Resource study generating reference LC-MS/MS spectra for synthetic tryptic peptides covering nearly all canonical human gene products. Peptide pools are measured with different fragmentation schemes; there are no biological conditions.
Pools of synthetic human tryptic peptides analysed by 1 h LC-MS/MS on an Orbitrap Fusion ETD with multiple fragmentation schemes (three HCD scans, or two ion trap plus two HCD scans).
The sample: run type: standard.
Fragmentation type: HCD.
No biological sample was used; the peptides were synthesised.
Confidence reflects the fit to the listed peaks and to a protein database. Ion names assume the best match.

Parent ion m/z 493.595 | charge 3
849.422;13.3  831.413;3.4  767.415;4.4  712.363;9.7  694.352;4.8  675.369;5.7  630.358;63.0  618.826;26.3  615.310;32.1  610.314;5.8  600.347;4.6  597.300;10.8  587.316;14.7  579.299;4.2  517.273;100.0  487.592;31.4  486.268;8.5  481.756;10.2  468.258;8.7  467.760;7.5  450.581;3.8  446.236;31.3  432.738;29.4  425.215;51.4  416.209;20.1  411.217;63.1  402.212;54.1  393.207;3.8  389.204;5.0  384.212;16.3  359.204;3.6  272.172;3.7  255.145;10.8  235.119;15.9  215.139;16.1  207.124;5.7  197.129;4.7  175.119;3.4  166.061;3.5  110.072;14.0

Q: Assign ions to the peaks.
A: 175.119 -> y1 +R, 272.172 -> y2 +P, 359.204 -> y3 +S, 446.236 -> y4 +S, 517.273 -> y5 +A, 630.358 -> y6 +L, 767.415 -> y7 +H, 384.212 -> y7^2, 432.738 -> y8^2 +P, 618.826 -> y11^2 +SRE, 675.369 -> y12^2 +L, 450.581 -> y12^3, 486.268 -> b4, 615.310 -> b5 +E, 712.363 -> b6 +P, 849.422 -> b7 +H, 425.215 -> b7^2, 481.756 -> b8^2 +L, 255.145 -> y2-NH3, 610.314 -> y11-NH3^2, 468.258 -> b4-H2O, 597.300 -> b5-H2O, 694.352 -> b6-H2O, 831.413 -> b7-H2O, 416.209 -> b7-H2O^2, 215.139 -> a2, 587.316 -> a5, 487.592 -> precursor-H2O^3, 207.124 -> internal-PH-CO, 235.119 -> internal-PH, 110.072 -> immonium H

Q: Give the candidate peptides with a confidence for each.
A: ELSREPHLASSPR
Match confidence: very strong
Could also be: n/a